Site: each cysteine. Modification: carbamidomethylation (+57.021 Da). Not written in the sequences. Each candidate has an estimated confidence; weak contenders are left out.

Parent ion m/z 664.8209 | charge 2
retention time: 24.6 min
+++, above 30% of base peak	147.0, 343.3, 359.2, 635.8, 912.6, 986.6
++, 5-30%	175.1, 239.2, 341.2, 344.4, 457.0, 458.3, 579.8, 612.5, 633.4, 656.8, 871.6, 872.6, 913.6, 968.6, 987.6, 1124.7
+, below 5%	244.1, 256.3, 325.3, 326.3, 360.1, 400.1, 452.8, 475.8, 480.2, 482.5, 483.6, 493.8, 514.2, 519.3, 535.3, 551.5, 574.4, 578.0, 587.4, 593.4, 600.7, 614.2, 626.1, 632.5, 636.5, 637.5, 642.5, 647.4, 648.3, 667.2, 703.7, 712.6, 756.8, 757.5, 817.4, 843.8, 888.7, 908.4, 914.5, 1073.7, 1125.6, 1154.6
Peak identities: y3 343.3 | b8 986.6 | b7 871.6 | y4 458.3 | b8 M+1 987.6 | y1 175.1 | b2-17 239.2 | b7 M+1 872.6 | b8-18 968.6 | b4-17 482.5 | y9 1073.7 | y3-18 325.3 | b10 1154.6 | b2 256.3
Candidate: VRENWADDPAR - secure
Matched intensity: 41% | Source protein: GTPase Era (era, A0A1P8QUH7) | Order taken from the database: V1-R2, E3-D7, P9-A10

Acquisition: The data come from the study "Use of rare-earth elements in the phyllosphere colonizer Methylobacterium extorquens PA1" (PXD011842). The sample under study is from Methylorubrum extorquens PA1. Conditions of this sample: strain: PA1; material: bacterial cells. Digestion was done with trypsin. Acquisition: HCD on Orbitrap Fusion. Fragment m/z values are accurate only to about 0.5.